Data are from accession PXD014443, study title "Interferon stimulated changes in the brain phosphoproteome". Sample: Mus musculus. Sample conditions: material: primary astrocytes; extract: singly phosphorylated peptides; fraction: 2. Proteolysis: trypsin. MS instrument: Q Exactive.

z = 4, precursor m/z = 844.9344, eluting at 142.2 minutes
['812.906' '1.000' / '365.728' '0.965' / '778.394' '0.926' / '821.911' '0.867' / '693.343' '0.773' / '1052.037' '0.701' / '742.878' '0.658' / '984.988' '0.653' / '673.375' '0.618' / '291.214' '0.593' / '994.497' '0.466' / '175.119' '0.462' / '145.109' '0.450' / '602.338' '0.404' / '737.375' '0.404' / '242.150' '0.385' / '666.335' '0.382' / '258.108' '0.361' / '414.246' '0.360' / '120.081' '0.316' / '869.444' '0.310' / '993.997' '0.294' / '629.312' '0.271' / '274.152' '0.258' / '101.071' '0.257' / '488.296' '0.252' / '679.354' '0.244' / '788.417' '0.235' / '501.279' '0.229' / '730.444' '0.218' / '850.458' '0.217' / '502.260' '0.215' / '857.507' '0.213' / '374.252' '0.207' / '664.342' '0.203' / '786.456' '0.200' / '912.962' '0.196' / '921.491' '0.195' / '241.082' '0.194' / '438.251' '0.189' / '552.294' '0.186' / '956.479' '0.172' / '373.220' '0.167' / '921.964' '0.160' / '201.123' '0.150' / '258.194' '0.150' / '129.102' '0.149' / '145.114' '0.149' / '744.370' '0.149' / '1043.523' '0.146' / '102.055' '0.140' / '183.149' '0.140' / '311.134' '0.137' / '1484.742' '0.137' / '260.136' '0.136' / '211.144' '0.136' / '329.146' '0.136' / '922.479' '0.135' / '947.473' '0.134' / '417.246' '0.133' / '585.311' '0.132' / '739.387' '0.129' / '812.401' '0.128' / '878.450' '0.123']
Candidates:
1. [+144.1021]-EVEQNLERDQVASLSSGVIQEALANNM[+15.9949]K[+144.1021] (very high)
Precursor mass error: -2.9 ppm
Intensity explained: 73%
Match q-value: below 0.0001
Protein match: Microtubule-actin cross-linking factor 1, isoforms 1/2/3/4 (Macf1, Q9QXZ0)
Position in protein: 4092-4119
Organism: Mus musculus
Residues whose order the peaks leave open: Q4-N5, L6-D9, S16-G17, I19-E21
Ions assigned: b13-H2O 2+ at 812.906; b12 2+ at 778.394; b13 2+ at 821.911; b10 2+ at 693.343; y19-NH3 2+ at 1052.037; b11 2+ at 742.878; b17-H2O 2+ at 984.988; y5-CH4SO at 673.375; y1 at 291.214; b17 2+ isotope at 994.497; tag ion at 145.109; y4-CH4SO at 602.338; y5 at 737.375; internal IQ at 242.150; y4 at 666.335; internal EQ at 258.108; b14-H2O 2+ at 869.444; b17 2+ at 993.997; b9 2+ at 629.312; b1 at 274.152; imm Q at 101.071; y3-CH4SO at 488.296; y6 at 850.458; b3 at 502.260; y2-CH4SO at 374.252; y6-CH4SO at 786.456; b15-H2O 2+ at 912.962; y7 at 921.491; y2 at 438.251; y3 at 552.294; b16-H2O 2+ at 956.479; b2 at 373.220; b15 2+ at 921.964; internal SL at 201.123; b5 at 744.370; b18 2+ at 1043.523; imm E at 102.055; internal QEA-H2O at 311.134; b11 at 1484.742; internal QEA at 329.146; b14 2+ at 878.450